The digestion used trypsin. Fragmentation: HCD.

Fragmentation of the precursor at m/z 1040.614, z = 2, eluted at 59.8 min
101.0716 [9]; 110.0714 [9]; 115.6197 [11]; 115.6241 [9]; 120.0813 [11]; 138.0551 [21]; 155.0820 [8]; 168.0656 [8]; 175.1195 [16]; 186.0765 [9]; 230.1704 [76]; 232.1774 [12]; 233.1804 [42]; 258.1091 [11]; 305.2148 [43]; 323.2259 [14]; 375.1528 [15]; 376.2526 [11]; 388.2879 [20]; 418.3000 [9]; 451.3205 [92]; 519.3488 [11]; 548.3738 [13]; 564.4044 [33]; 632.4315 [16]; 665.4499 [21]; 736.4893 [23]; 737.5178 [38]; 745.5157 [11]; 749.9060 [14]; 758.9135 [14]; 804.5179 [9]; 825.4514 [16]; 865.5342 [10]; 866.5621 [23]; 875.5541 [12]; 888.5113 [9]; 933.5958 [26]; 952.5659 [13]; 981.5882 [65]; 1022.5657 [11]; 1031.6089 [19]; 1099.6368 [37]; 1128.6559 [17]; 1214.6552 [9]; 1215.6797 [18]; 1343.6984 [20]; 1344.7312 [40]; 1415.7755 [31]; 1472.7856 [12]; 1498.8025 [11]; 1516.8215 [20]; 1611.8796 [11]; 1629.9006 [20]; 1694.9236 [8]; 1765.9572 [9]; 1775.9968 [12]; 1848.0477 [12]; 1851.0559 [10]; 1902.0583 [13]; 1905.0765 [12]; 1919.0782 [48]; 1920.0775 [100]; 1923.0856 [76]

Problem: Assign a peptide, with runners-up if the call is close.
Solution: (+304.21)-K(+304.21)EDFSEATLK(+304.21)
Match probability: 99%

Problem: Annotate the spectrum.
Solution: 451.3205 y1 | 981.5882 b3 | 305.2148 whole tag | 1344.7312 b6 | 737.5178 b1 | 1099.6368 y7 | 564.4044 y2 | 1415.7755 b7 | 736.4893 y4 | 866.5621 b2 | 665.4499 y3 | 1343.6984 y9 | 1629.9006 b9 | 1516.8215 b8 | 1031.6089 precursor-H2O^2 | 1215.6797 b5 | 1128.6559 b4 | 749.9060 b8-H2O^2 | 758.9135 b8^2 | 952.5659 y6 | 120.0813 Imm-F | 1498.8025 b8-H2O | 1611.8796 b9-H2O | 865.5342 y5 | 1214.6552 y8